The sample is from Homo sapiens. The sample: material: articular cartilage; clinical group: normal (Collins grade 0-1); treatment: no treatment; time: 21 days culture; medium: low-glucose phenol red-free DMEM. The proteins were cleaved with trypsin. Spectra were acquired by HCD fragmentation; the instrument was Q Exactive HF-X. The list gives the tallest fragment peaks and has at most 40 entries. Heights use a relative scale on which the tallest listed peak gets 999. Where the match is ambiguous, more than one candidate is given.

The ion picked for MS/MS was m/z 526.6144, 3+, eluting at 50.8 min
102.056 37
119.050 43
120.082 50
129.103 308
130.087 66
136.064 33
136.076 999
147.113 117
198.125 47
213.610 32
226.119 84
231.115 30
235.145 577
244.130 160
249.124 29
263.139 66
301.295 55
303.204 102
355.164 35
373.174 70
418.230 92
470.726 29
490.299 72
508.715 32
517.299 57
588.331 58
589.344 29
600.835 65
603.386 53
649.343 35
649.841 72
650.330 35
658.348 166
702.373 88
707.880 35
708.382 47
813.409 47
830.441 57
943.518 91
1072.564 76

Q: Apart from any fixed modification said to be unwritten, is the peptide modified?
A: Yes, list deamidation on N3 and deamidation on N11.

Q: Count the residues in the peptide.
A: The peptide is 14 residues long.

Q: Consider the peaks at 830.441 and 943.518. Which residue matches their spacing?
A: Gap: 113.077 | Match: leucine or isoleucine (L/I) | Residue mass: 113.084

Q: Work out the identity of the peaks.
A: y1 (147.113), y3 (303.204), y4 (418.230), y5 (517.299), y6 (588.331), y7 (702.373), y8 (830.441), y9 (943.518), y10 (1072.564), y11(2+) (600.835), y12(2+) (658.348), y13(2+) (707.880), b2 (263.139), y1-18 (129.103), y1-17 (130.087), y8-17 (813.409), y12-18(2+) (649.343), y12-17(2+) (649.841), a2 (235.145), int. N[+0.9840]K (244.130), int. N[+0.9840]KE-18 (355.164), int. N[+0.9840]KE (373.174), imm E (102.056), imm Y (136.076), y13(2+) iso1 (708.382)

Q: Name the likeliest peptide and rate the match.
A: YVN[+0.9840]KEIQNAVN[+0.9840]GVK
Chance of being right: 99%
Alternatives: none found

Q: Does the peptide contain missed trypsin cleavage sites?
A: Missed cleavage count: 1; located after K4.